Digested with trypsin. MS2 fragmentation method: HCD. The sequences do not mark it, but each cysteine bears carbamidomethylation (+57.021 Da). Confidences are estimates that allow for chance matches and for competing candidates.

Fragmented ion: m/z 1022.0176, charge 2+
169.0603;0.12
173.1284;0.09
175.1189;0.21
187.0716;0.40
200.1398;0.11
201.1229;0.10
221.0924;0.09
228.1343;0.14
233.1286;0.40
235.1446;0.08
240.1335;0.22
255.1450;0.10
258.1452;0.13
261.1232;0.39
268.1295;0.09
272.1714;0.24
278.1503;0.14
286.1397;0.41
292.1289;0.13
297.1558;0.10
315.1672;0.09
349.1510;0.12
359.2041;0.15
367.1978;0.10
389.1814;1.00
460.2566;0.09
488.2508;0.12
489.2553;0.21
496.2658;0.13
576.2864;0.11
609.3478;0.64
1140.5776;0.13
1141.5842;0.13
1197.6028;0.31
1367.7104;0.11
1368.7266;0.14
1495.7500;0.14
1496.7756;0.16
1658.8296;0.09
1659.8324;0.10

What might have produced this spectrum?
EGVVYGAGIGPGVYDIHSPR
Conf.: 99%
Other contenders: nothing close

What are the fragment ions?
175.1189: y(1), 272.1714: y(2), 359.2041: y(3), 496.2658: y(4), 609.3478: y(5), 1140.5776: y(10), 1197.6028: y(11), 1367.7104: y(13), 1658.8296: y(16), 187.0716: b(2), 286.1397: b(3), 255.1450: y(2)-NH3, 169.0603: b(2)-H2O, 268.1295: b(3)-H2O, 367.1978: b(4)-H2O, 258.1452: a(3), 221.0924: internal-YG, 228.1343: internal-GIG, 292.1289: internal-YGA, 349.1510: internal-YGAG, 1141.5842: y(10) M+1, 1659.8324: y(16) M+1

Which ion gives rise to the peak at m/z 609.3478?
It is y(5) at m/z 609.3478: the last 5 residues (IHSPR), charge 1+.